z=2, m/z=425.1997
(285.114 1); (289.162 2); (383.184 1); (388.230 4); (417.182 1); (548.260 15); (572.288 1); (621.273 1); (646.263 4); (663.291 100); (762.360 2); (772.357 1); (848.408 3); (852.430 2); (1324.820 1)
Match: SVDC(+57.02)VNR
Reliability: 0.99
Formula: C32H56N12O13S | Share of listed intensity explained: 91% | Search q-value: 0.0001 | Observed mass: 848.385 Da
Fragment ions:
(285.114 1) (?); (289.162 2) (y2); (383.184 1) (?); (388.230 4) (y3); (417.182 1) (?); (548.260 15) (y4); (572.288 1) (?); (621.273 1) (?); (646.263 4) (y5-NH3); (663.291 100) (y5); (762.360 2) (y6); (772.357 1) (?); (848.408 3) (?); (852.430 2) (?); (1324.820 1) (?)

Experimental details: Sampled organism(s): Phytophthora nicotianae. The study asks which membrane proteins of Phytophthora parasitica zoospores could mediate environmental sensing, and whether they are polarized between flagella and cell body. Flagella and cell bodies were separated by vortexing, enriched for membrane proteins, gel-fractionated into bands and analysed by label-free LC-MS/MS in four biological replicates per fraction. Recorded for this sample: material: zoospore flagella membrane fraction; time: zoospore stage; medium: V8 liquid medium, then 2% water agar for 7 days, zoospores released in water; extract: membrane-enriched (Mem-PER), SDS-PAGE gel band in-gel tryptic digest. The protease here was trypsin. Mass spectrometer: timsTOF Pro.